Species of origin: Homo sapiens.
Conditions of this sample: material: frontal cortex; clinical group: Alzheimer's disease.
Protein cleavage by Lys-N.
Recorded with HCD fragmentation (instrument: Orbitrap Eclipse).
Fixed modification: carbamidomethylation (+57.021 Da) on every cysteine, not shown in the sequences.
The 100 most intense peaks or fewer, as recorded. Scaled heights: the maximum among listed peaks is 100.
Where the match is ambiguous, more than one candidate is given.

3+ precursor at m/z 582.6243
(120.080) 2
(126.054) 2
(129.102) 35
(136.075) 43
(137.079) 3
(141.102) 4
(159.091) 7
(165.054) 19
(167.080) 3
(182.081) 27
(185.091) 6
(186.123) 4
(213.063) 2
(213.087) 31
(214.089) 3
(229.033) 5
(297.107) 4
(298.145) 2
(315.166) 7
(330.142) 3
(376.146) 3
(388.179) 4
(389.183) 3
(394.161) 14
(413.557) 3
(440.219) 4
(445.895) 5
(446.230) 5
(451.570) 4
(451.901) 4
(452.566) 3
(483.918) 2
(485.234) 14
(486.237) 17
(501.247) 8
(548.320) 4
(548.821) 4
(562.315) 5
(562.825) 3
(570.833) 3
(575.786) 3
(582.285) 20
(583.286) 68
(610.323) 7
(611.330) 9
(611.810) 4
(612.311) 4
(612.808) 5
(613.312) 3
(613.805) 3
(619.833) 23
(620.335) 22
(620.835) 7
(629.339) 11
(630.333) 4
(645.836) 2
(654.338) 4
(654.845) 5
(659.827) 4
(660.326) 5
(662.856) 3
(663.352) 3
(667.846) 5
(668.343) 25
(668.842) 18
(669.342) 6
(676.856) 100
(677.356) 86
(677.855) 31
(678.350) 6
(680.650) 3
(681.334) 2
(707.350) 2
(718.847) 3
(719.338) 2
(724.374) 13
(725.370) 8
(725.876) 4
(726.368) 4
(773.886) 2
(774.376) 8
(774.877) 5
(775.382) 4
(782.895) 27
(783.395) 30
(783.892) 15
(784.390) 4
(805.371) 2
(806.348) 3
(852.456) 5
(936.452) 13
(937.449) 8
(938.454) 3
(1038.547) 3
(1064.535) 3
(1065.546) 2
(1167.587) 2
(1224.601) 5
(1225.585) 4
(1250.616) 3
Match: KGEWKPRQIDNPDY (near certain, 99%)
Mods: none; Calculated mass: 1744.8533 Da; Precursor mass error: -1.3 ppm; Explained intensity: 61%; Bonds covered: 9 of 13; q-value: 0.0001; From protein: Calreticulin (CALR, P27797); Species: Homo sapiens; Residues the ladder does not order: K1-G2, P6-I9
Fragment matches:
676.856: b11++
677.356: b11++ iso1
136.075: immonium Y
213.087: internal PD
677.855: b11++ iso2
783.395: b13++ iso1
182.081: y1
782.895: b13++
668.343: b11-NH3++
619.833: b10++
620.335: b10++ iso1
668.842: b11-NH3++ iso1
783.892: b13++ iso2
394.161: y3
724.374: internal PRQIDN
629.339: b5
611.330: b5-H2O
774.376: b13-NH3++
501.247: b4
620.835: b10++ iso2
315.166: b3
159.091: immonium W
669.342: b11-NH3++ iso2
185.091: internal PD-CO
774.877: b13-NH3++ iso1
667.846: b11-H2O++
562.315: b9++
297.107: y2
784.390: b13++ iso3
186.123: b2
775.382: b13-NH3++ iso2
214.089: internal PD iso1
376.146: y3-H2O
137.079: immonium Y iso1
707.350: y11-H2O++
773.886: b13-H2O++